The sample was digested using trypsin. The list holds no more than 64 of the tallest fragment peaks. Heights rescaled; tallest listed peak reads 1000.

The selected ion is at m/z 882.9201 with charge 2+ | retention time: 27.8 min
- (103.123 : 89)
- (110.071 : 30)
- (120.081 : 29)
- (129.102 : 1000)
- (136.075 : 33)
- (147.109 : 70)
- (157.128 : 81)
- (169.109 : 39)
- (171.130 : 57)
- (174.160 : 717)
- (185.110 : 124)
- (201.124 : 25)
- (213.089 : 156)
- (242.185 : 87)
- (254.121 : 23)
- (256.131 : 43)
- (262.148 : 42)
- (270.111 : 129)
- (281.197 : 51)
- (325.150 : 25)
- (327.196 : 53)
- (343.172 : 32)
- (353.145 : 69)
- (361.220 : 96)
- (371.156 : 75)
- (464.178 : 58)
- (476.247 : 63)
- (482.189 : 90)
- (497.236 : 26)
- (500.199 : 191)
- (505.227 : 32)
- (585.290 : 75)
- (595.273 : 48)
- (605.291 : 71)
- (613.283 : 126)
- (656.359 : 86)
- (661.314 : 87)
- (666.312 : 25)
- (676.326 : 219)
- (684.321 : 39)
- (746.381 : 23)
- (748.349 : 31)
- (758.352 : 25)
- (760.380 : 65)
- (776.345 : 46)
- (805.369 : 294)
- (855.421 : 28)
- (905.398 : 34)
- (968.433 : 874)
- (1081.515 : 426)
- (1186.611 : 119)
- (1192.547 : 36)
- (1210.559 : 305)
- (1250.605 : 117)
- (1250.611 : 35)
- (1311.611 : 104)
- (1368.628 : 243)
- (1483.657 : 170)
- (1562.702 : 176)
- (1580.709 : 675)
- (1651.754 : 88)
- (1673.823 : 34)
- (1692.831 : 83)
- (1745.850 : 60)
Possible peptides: not identified